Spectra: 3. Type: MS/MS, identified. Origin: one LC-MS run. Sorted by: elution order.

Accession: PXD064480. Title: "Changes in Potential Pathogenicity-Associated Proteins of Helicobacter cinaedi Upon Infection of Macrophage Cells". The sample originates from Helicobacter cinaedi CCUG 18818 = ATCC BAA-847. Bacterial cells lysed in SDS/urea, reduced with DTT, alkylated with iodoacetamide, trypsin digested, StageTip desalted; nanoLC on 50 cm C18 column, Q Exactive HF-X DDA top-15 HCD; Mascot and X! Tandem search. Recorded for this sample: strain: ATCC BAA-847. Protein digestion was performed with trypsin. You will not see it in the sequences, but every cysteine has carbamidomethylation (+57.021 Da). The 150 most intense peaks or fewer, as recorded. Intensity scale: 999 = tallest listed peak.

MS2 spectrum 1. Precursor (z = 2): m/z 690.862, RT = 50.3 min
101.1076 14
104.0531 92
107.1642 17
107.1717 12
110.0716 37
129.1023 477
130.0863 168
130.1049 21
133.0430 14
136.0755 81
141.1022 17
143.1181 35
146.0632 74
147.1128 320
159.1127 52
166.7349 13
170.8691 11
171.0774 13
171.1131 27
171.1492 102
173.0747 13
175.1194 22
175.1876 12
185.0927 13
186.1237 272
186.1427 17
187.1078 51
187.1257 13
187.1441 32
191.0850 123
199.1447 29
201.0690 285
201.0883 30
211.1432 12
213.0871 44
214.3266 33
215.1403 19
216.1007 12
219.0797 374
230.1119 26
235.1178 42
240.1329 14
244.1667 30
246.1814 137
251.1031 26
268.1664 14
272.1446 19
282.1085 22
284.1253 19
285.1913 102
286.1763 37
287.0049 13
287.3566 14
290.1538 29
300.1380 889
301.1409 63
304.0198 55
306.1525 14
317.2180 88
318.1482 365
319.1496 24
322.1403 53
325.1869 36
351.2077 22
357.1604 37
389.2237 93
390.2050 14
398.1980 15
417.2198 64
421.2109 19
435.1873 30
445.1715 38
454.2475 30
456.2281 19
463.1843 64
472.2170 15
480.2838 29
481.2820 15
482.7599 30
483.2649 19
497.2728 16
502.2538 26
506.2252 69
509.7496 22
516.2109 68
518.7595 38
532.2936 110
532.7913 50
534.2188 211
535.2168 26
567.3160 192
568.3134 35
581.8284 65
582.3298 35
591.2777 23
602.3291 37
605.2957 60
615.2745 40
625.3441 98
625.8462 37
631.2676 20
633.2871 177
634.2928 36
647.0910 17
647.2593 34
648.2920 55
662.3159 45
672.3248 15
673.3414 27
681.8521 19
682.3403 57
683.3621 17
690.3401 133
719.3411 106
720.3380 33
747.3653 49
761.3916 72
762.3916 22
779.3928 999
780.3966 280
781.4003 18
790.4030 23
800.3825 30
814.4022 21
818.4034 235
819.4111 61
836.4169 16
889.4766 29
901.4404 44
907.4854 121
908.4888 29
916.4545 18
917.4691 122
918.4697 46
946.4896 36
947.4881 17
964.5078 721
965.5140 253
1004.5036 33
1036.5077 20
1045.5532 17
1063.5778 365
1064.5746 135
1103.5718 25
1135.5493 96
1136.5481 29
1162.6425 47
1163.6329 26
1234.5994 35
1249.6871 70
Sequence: MSVVGKPDSYAVK (confidence 0.99)
Modified residues: none
Observed mass: 1379.709 Da
Interpreted peaks:
mz,ion
101.11,imm. K
104.05,imm. M
129.10,y_1-H2O
130.09,y_1-NH3
130.10,y_1-H2O isotope
136.08,imm. Y
143.12,int AV-CO
147.11,y_1
159.11,int SV-CO
171.11,int AV
171.15,int VV-CO
185.09,int PD-CO
186.12,int GK
187.11,int SV
187.13,int GK isotope
191.09,a_2
199.14,int VV
201.07,b_2-H2O
213.09,int PD
219.08,b_2
246.18,y_2
251.10,int SY
268.17,int SVV-H2O
285.19,int VGK
286.18,int SVV
290.15,a_3
300.14,b_3-H2O
301.14,b_3-H2O isotope
317.22,y_3
318.15,b_3
319.15,b_3 isotope
322.14,int SYA
389.22,a_4
390.21,y_7 2+
417.22,b_4
421.21,int SYAV
454.25,y_8 2+
456.23,b_5-H2O
463.18,int PDSY
480.28,y_4
482.76,y_9 2+
483.26,y_9 2+ isotope
532.29,y_10 2+
532.79,y_10 2+ isotope
534.22,int PDSYA
567.32,y_5
581.83,y_11 2+
582.33,y_11 2+ isotope
602.33,b_6
625.34,y_12 2+
625.85,y_12 2+ isotope
633.29,int PDSYAV
634.29,int PDSYAV isotope
681.85,precursor-H2O 2+
682.34,y_6
761.39,y_7-H2O
762.39,y_7-H2O isotope
779.39,y_7
780.40,y_7 isotope
781.40,y_7 2nd isotope
814.40,b_8
889.48,y_8-H2O
901.44,b_9
907.49,y_8
908.49,y_8 isotope
946.49,y_9-H2O
947.49,y_9-H2O isotope
964.51,y_9
965.51,y_9 isotope
1045.55,y_10-H2O
1063.58,y_10
1064.57,y_10 isotope
1135.55,b_11
1136.55,b_11 isotope
1162.64,y_11
1234.60,b_12
1249.69,y_12

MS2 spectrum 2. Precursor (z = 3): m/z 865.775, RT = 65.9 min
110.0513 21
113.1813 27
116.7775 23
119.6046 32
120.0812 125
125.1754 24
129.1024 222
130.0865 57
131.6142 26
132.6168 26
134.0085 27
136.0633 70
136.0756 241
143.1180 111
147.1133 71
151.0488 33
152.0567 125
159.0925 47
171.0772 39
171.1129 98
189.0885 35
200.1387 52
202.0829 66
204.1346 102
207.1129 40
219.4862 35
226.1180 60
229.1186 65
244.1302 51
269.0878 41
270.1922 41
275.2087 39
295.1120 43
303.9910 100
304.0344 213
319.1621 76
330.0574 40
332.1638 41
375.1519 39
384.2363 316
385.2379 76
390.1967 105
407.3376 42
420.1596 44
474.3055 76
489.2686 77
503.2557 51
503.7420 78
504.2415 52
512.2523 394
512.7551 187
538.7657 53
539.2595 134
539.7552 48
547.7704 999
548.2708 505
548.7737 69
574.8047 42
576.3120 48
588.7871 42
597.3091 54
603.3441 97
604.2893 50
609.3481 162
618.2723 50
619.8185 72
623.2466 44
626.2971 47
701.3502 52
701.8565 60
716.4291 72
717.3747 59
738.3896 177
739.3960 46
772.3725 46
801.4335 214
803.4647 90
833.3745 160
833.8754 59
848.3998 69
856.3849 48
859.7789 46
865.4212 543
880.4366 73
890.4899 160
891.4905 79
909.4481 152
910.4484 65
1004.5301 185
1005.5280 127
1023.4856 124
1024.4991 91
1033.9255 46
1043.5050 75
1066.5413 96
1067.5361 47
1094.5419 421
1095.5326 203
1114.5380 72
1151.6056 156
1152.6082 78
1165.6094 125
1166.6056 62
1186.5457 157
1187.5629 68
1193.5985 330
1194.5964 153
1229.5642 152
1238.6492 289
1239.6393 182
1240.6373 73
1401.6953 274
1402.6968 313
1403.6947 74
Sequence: RINPQEGNNAVYSFNSSIEQAKK via the M+1 peak (confidence 0.99)
Modified residues: none
Observed mass: 2594.303 Da (M+1 peak)
Interpreted peaks:
mz,ion
120.08,imm. F
129.10,y_1-H2O
130.09,y_1-NH3
136.08,imm. Y
143.12,int AV-CO
147.11,y_1
171.11,int AV
200.14,int AK
202.08,int NS
226.12,int PQ
270.19,b_2
275.21,y_2
384.24,b_3
385.24,b_3 isotope
474.31,y_4
503.26,b_9-H2O 2+
503.74,b_9-NH3 2+
504.24,b_9-NH3 2+ isotope
512.25,b_9 2+
512.76,b_9 2+ isotope
538.77,b_10-H2O 2+
539.26,b_10-NH3 2+
547.77,b_10 2+
548.27,b_10 2+ isotope
548.77,b_10 2+ 2nd isotope
576.31,y_10 2+
588.79,b_11-NH3 2+
597.31,b_11 2+
603.34,y_5
609.35,b_5
619.82,y_11 2+
701.35,y_12 2+
701.86,y_12 2+ isotope
716.43,y_6
738.39,b_6
739.40,b_6 isotope
803.46,y_7
890.49,y_8
891.49,y_8 isotope
909.45,b_8
910.45,b_8 isotope
1004.53,y_9
1005.53,y_9 isotope
1023.49,b_9
1066.54,a_10
1067.54,a_10 isotope
1094.54,b_10
1151.61,y_10
1152.61,y_10 isotope
1165.61,a_11
1166.61,a_11 isotope
1193.60,b_11
1194.60,b_11 isotope
1238.65,y_11
1401.70,y_12
1402.70,y_12 isotope
1403.69,y_12 2nd isotope

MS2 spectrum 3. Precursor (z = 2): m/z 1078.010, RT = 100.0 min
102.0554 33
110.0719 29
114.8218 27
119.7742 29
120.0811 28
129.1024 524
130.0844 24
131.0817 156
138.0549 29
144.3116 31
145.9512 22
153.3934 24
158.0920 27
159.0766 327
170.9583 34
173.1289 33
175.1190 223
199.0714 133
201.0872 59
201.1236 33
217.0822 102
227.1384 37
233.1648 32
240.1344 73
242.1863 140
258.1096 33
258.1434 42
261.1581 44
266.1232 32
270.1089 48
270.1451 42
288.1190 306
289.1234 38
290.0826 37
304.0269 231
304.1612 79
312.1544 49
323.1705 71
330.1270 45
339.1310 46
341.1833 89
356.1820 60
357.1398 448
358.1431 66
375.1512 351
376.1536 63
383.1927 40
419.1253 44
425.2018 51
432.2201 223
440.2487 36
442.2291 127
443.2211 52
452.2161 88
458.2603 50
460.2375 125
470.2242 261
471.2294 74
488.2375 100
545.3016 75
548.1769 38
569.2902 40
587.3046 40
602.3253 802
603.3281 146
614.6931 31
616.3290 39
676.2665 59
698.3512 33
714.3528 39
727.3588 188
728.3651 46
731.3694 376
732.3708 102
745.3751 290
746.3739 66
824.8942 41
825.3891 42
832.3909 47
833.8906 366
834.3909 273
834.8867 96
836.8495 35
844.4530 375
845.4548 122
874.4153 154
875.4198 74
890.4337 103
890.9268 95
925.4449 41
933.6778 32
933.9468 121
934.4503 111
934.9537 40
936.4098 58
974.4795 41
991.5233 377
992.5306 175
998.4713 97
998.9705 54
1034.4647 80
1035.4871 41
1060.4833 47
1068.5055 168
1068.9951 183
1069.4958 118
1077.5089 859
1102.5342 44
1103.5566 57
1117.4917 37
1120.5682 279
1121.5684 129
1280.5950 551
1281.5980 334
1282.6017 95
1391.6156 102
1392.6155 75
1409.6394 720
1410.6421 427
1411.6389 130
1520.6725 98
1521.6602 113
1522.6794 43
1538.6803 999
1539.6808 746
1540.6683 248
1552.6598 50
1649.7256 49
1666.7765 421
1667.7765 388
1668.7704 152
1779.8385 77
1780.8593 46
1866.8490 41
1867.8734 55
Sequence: SAESLKEECEFLEGLQER via the M+1 peak (confidence 0.99)
Modified residues: only the fixed ones
Observed mass: 2154.005 Da (M+1 peak)
Interpreted peaks:
mz,ion
102.06,imm. E
120.08,imm. F
131.08,a_2
158.09,y_1-NH3
159.08,b_2
173.13,int SL-CO
175.12,y_1
199.07,int ES-H2O
201.09,int AE
201.12,int SL
217.08,int ES
233.16,int FL-CO
240.13,int KE-H2O
242.19,int LK
258.11,int QE
258.14,int KE
261.16,int FL
270.11,b_3-H2O
288.12,b_3
289.12,b_3 isotope
290.08,int EC
304.16,y_2
357.14,b_4-H2O
358.14,b_4-H2O isotope
375.15,b_4
376.15,b_4 isotope
419.13,int EEC
432.22,y_3
458.26,int ESLK
460.24,a_5
470.22,b_5-H2O
471.23,b_5-H2O isotope
488.24,b_5
545.30,y_4
602.33,y_5
603.33,y_5 isotope
616.33,b_6
727.36,b_7-H2O
728.37,b_7-H2O isotope
731.37,y_6
732.37,y_6 isotope
745.38,b_7
746.37,b_7 isotope
833.89,y_13 2+
834.39,y_13 2+ isotope
834.89,y_13 2+ 2nd isotope
844.45,y_7
845.45,y_7 isotope
874.42,b_8
875.42,b_8 isotope
890.43,y_14 2+
925.44,y_15-NH3 2+
933.95,y_15 2+
934.45,y_15 2+ isotope
934.95,y_15 2+ 2nd isotope
991.52,y_8
992.53,y_8 isotope
998.47,y_16 2+
998.97,y_16 2+ isotope
1068.51,precursor-H2O 2+
1077.51,precursor 2+
1120.57,y_9
1121.57,y_9 isotope
1280.60,y_10
1281.60,y_10 isotope
1282.60,y_10 2nd isotope
1391.62,y_11-H2O
1392.62,y_11-H2O isotope
1409.64,y_11
1410.64,y_11 isotope
1411.64,y_11 2nd isotope
1520.67,y_12-H2O
1521.66,y_12-NH3
1538.68,y_12
1539.68,y_12 isotope
1666.78,y_13
1667.78,y_13 isotope
1668.77,y_13 2nd isotope